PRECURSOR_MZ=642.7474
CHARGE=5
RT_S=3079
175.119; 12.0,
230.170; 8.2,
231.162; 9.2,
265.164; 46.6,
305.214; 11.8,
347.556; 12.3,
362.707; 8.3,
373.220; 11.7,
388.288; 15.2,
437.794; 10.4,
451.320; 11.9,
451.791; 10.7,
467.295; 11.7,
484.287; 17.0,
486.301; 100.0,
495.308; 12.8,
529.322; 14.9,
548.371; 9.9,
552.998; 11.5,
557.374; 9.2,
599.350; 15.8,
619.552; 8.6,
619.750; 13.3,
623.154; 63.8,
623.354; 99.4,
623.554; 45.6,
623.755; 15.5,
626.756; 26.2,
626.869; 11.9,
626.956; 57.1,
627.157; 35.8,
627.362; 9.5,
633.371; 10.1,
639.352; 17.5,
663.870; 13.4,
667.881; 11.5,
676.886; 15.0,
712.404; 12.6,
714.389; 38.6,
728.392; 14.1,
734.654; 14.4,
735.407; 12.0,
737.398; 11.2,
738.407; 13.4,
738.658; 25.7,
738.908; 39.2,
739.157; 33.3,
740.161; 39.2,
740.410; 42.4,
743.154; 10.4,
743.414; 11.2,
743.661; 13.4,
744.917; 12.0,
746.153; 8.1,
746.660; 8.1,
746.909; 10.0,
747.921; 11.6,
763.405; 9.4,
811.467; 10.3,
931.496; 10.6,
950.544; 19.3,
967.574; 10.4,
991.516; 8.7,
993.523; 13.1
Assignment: [TMTpro]-RILGSAS[Phospho]PEEEQEK[TMTpro]PILDRPTR - 95%; else [TMTpro]-RILGS[Phospho]ASPEEEQEK[TMTpro]PILDRPTR - 5%
PTMs: a TMTpro tag on the N-terminus, phosphorylation on S7 and a TMTpro tag on K14
Intensity explained: 50%
Cleavages seen: 9 of 21
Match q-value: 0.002
Protein match: SUZ RNA-binding domain-containing (SZRD1, Q7Z422)
Position in protein: 101-122
Protein's organism: Homo sapiens
Measured neutral mass: 3208.701 Da
Assignments, assuming the first:
  175.12 y1
  231.16 b1++
  265.16 y4++
  305.21 cleaved tag
  373.22 y3
  451.79 b6++
  467.30 y9+++
  484.29 y8++
  486.30 b7-H3PO4++
  529.32 y4
  553.00 y11+++
  557.37 b2-NH3
  599.35 b9-H3PO4++
  623.15 precursor-H3PO4^5
  623.35 precursor-H3PO4^5 iso1
  623.55 precursor-H3PO4^5 iso2
  623.76 precursor-H3PO4^5 iso3
  663.87 b10-H3PO4++
  714.39 y15+++
  728.39 b11-H3PO4++
  740.41 y6-NH3
  950.54 y8-NH3
  967.57 y8

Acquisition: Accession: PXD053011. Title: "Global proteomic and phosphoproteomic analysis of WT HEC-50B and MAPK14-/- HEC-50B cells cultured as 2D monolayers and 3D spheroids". The material is from Homo sapiens. Sample details: strain: HEC-50B; material: cells; time: 12 days culture; extract: phosphopeptides (Fe-NTA enrichment); mixed conditions: wild type and MAPK14 knockout, 2D monolayer and 3D spheroid; fraction: 1. The protease used was trypsin. Run on Orbitrap Exploris 480, fragmented with HCD.